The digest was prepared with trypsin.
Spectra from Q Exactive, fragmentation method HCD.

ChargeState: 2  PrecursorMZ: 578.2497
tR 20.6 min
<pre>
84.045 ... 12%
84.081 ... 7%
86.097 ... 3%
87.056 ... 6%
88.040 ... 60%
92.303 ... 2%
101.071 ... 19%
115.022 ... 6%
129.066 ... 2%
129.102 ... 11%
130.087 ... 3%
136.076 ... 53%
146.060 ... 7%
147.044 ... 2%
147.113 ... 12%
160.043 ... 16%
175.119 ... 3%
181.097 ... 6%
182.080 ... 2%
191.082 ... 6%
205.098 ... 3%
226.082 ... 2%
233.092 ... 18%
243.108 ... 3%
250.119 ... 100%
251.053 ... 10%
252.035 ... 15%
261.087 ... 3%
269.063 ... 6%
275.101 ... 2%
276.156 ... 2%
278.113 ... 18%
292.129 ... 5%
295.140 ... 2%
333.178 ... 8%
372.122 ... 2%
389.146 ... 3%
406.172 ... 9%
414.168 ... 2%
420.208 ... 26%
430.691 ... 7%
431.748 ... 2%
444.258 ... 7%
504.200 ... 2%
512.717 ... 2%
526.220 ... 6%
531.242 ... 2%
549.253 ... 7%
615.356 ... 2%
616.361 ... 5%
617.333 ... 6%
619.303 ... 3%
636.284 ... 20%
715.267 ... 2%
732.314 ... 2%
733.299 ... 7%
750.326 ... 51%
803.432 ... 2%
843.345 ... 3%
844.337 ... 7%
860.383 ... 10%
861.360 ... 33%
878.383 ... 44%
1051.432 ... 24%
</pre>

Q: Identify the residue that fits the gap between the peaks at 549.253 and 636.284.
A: A difference of 87.031 is observed; it matches serine (S), residue mass 87.032.

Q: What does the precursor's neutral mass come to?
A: The expression (m/z − 1.00728) × 2 evaluates to 1154.485 Da.

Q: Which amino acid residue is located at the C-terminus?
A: Lysine, i.e. K.

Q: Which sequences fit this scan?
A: NYQNSESGEK [99%]

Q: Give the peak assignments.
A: {"84.045": "Imm-E-H2O", "84.081": "Imm-K-NH3", "87.056": "a1", "101.071": "Imm-Q", "129.102": "y1-H2O", "130.087": "y1-NH3", "136.076": "Imm-Y", "147.113": "y1", "243.108": "QN internal", "250.119": "a2", "261.087": "b2-NH3", "276.156": "y2", "278.113": "b2", "292.129": "YQ internal", "333.178": "y3", "389.146": "b3-NH3", "406.172": "b3", "420.208": "y4", "430.691": "y8-H2O 2+", "512.717": "y9-NH3 2+", "531.242": "y5-H2O", "549.253": "y5", "636.284": "y6", "732.314": "y7-H2O", "733.299": "y7-NH3", "750.326": "y7", "861.360": "y8-NH3", "878.383": "y8"}

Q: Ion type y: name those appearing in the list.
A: y1, y2, y3, y4, y5, y6, y7 and y8.

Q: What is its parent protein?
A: Y-box-binding protein 1 (Ybx1, P62960), residues 159 to 168.

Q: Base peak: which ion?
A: That's a2 at m/z 250.119, in other words the first 2 residues (NY), charge 1+, minus CO.